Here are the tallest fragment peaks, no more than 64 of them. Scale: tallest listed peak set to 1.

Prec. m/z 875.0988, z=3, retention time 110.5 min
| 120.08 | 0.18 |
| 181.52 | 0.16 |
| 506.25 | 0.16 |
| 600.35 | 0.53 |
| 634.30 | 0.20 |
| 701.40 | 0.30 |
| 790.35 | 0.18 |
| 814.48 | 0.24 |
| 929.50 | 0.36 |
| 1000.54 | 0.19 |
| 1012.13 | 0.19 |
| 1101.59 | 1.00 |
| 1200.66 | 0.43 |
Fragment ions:
600.35  y5
701.40  y6 +T
814.48  y7 +L
929.50  y8 +D
1000.54  y9 +A
1101.59  y10 +T
1200.66  y11 +V
790.35  b7
634.30  internal-PFFNQ
120.08  imm F
What it could be:
1) AQNM(+15.99)ESLPFFNQVTADLTPLNTR - good
Modified residues: oxidation on M4 | Formula: C114H179N31O38S | Theoretical neutral mass: 2622.2748 Da | Explained intensity: 88% | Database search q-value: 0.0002 | Protein match: Plastid-lipid-associated protein 4 (KIW84_015819, A0A9D5BRU4) | Order not fixed by the main ion series: A1-L7, P8-Q12, P19-R23

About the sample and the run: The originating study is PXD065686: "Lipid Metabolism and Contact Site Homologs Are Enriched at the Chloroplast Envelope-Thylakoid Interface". Organism(s): Lathyrus oleraceus. Sample details: material: chloroplast membrane fraction; extract: sucrose gradient membrane fraction, in-gel tryptic digest. The protein sample was treated with trypsin for digestion. The mass spectrometer used for acquisition was Orbitrap Eclipse.